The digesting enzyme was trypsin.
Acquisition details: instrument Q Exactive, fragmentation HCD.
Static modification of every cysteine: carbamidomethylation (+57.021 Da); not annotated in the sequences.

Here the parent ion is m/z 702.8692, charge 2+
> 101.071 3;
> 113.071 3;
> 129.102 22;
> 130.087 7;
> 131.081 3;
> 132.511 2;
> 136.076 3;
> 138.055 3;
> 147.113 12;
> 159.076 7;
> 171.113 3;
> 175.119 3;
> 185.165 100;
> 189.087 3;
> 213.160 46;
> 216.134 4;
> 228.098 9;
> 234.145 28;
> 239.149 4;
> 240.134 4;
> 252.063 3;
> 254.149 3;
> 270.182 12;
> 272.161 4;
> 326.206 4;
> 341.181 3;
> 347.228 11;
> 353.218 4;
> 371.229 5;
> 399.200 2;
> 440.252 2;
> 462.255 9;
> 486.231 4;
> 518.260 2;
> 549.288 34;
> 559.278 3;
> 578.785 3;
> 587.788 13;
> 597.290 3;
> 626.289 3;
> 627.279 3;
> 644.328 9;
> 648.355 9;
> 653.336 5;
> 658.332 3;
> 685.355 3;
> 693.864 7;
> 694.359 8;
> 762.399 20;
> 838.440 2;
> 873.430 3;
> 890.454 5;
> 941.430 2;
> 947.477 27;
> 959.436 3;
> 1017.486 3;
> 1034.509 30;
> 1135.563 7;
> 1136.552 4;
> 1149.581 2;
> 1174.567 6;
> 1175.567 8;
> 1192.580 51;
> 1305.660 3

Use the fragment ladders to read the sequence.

The precursor's neutral mass is 1403.724 Da, given m/z 702.8692 and charge 2+.

y ions read from the C-terminal end; the starting point is water plus a proton (19.018):
y1 147.113: +128.095 = K
y2 234.145: +87.032 = S
y3 347.228: +113.083 = L/I
y4 462.255: +115.027 = D
y5 549.288: +87.033 = S
y6 648.355: +99.067 = V
y7 762.399: +114.044 = N
y8 890.454: +128.055 = Q
y9 947.477: +57.023 = G
y10 1034.509: +87.032 = S
y11 1135.563: +101.054 = T
y12 1192.580: +57.017 = G
y13 1305.660: +113.080 = L/I
Beyond the last y ion, up to the whole peptide (MH+): 99.07 = V

The b series is read from the N-terminus and starts from a proton (1.007):
b2 213.160: +212.153 = a mass that would fit L/I + V
b3 270.182: +57.022 = G
b4 371.229: +101.047 = T

Peptide matched to the spectrum: VLGTSGQNVSDISK, computed mass 1403.726 Da. Note that the steps do not separate L from I.

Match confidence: secure
Identified fragments:
mz,ion
185.17,a2
1192.58,y12
213.16,b2
549.29,y5
1034.51,y10
234.15,y2
947.48,y9
129.10,y1-H2O
762.40,y7
587.79,y12-H2O++
270.18,b3
147.11,y1
347.23,y3
648.36,y6
644.33,y13-H2O++
462.26,y4
694.36,parent-NH3++
1175.57,y12-H2O 13C
159.08,GT internal
130.09,y1-NH3
693.86,parent-H2O++
1135.56,y11
1174.57,y12-H2O
653.34,y13++
371.23,b4
890.45,y8
216.13,y2-H2O
272.16,LGT internal
353.22,b4-H2O
559.28,y11-H2O++
171.11,LG internal
254.15,LGT-H2O internal
873.43,y8-NH3
101.07,imm Q
1305.66,y13
131.08,GT-CO internal
1017.49,y10-NH3
189.09,TS internal
399.20,GQNV internal
440.25,b5-H2O
838.44,b9-H2O